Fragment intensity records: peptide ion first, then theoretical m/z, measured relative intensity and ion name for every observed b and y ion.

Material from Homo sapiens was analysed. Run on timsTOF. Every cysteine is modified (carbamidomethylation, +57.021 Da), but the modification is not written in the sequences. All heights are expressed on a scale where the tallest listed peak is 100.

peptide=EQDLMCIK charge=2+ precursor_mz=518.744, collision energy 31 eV
* 258.108=89% "b2"
* 260.197=29% "y2"
* 373.135=34% "b3"
* 420.228=43% "y3"
* 551.268=93% "y4"
* 664.352=46% "y5"
* 779.379=100% "y6"

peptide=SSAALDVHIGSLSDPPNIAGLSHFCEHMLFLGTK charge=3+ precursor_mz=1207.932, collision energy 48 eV
* 565.334=94% "y5"
* 781.384=49% "b8"
* 894.468=49% "b9"
* 1075.560=13% "y9"
* 1135.066=91% "y20 2+"
* 1194.103=100% "b24 2+"
* 1353.664=95% "b14"

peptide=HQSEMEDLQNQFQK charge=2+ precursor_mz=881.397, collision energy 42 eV
* 353.157=61% "b3"
* 422.240=98% "y3"
* 482.199=81% "b4"
* 550.298=100% "y4"
* 613.240=46% "b5"
* 664.341=63% "y5"
* 857.309=57% "b7"
* 905.484=71% "y7"
* 970.393=48% "b8"
* 1020.511=33% "y8"
* 1212.495=14% "b10"
* 1280.594=83% "y10"

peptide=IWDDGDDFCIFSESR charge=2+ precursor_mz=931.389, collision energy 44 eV
* 262.151=100% "y2"
* 300.171=70% "b2"
* 391.194=37% "y3"
* 415.198=94% "b3"
* 478.226=85% "y4"
* 625.294=77% "y5"
* 702.273=42% "b6"
* 738.378=63% "y6"
* 817.300=53% "b7"
* 898.409=48% "y7"
* 964.368=62% "b8"
* 1045.477=8% "y8"
* 1160.504=86% "y9"
* 1275.531=19% "y10"
* 1332.552=23% "y11"
* 1447.579=36% "y12"
* 1562.606=26% "y13"

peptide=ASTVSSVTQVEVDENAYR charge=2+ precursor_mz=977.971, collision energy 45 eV
* 652.305=100% "y5"
* 767.332=44% "y6"
* 861.431=35% "b9"
* 866.400=77% "y7"
* 995.443=22% "y8"
* 1188.611=39% "b12"
* 1323.618=48% "y11"
* 1422.686=22% "y12"

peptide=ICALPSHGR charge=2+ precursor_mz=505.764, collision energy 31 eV
* 274.122=63% "b2"
* 345.159=55% "b3"
* 553.284=59% "y5"
* 555.296=83% "b5"
* 666.368=100% "y6"
* 737.405=58% "y7"

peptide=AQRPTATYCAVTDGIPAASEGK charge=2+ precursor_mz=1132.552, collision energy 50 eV
* 420.209=58% "y4"
* 659.336=59% "y7"
* 726.389=59% "b7"
* 829.441=100% "y9"
* 889.453=54% "b8"
* 1045.516=34% "y11"
* 1435.663=48% "b13"

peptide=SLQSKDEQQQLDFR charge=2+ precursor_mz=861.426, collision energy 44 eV
* 322.187=100% "y2"
* 329.182=82% "b3"
* 416.214=11% "b4"
* 437.214=60% "y3"
* 550.298=35% "y4"
* 659.336=63% "b6"
* 678.357=46% "y5"
* 806.416=49% "y6"
* 916.437=31% "b8"
* 934.474=41% "y7"
* 1063.517=39% "y8"
* 1172.554=21% "b10"
* 1178.544=43% "y9"
* 1285.638=44% "b11"
* 1306.639=27% "y10"
* 1393.671=41% "y11"
* 1400.665=23% "b12"

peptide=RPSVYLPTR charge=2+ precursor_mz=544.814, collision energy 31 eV
* 276.167=68% "y2"
* 440.262=98% "b4"
* 486.303=32% "y4"
* 603.325=70% "b5"
* 649.367=99% "y5"
* 716.409=87% "b6"
* 813.462=12% "b7"
* 835.467=48% "y7"
* 914.509=100% "b8"
* 932.520=100% "y8"

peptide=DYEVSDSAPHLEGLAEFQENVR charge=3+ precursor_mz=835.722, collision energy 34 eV
* 279.098=26% "b2"
* 388.230=18% "y3"
* 396.704=45% "y6 2+"
* 408.140=45% "b3"
* 507.209=45% "b4"
* 581.796=39% "y10 2+"
* 594.241=33% "b5"
* 645.331=48% "y5"
* 672.291=33% "b12 2+"
* 700.802=49% "b13 2+"
* 792.400=25% "y6"
* 792.862=30% "b15 2+"
* 796.300=29% "b7"
* 819.915=20% "y14 2+"
* 855.434=49% "y15 2+"
* 898.950=37% "y16 2+"
* 921.442=34% "y7"
* 956.463=42% "y17 2+"
* 992.480=20% "y8"
* 999.979=62% "y18 2+"
* 1049.514=100% "y19 2+"
* 1114.035=39% "y20 2+"

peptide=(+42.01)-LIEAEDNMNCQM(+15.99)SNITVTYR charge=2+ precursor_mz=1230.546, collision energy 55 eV
* 338.182=35% "y2"
* 439.230=100% "y3"
* 538.298=38% "y4"
* 598.308=35% "b5"
* 639.346=62% "y5"
* 752.430=52% "y6"
* 866.473=37% "y7"